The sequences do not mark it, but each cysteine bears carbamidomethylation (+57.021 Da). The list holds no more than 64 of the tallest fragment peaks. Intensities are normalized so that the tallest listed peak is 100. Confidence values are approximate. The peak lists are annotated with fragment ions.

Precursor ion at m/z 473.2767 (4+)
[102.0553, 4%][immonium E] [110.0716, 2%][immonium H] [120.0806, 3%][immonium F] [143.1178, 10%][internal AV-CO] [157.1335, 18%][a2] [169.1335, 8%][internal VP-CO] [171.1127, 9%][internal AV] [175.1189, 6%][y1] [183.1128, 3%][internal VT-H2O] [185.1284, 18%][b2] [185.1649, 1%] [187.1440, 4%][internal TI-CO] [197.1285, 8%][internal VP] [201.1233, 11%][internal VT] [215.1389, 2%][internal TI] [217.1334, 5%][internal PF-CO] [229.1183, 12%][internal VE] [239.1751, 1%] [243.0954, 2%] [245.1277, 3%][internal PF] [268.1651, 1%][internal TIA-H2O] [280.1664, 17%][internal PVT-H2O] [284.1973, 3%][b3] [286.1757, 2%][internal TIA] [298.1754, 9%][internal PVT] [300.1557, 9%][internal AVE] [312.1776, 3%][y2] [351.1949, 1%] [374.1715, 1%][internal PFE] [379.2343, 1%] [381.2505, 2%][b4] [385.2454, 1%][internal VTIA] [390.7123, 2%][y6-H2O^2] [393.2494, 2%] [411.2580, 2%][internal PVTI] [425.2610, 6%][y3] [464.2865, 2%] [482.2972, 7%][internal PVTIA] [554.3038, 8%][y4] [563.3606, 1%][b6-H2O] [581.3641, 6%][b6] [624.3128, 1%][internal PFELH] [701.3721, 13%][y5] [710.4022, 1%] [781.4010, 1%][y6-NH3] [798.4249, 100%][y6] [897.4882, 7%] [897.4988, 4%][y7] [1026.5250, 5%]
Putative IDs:
1. ALVPVTIAVEVPFELHR [0.98]
Modifications: none | Monoisotopic mass: 1889.0775 Da | Explained intensity: 93% | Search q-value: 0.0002 | Source protein: Vigilin (hdlbpa, A0A8M2BDG6) | Taxon: Danio rerio | Observed mass: 1889.078 Da

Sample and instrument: The sample comes from Danio rerio. Sample details: material: larval heads. Protease for the digest: trypsin. Mass spectrometer used: Q Exactive. Fragment peaks have been charge-reduced to 1+ wherever their charge could be determined.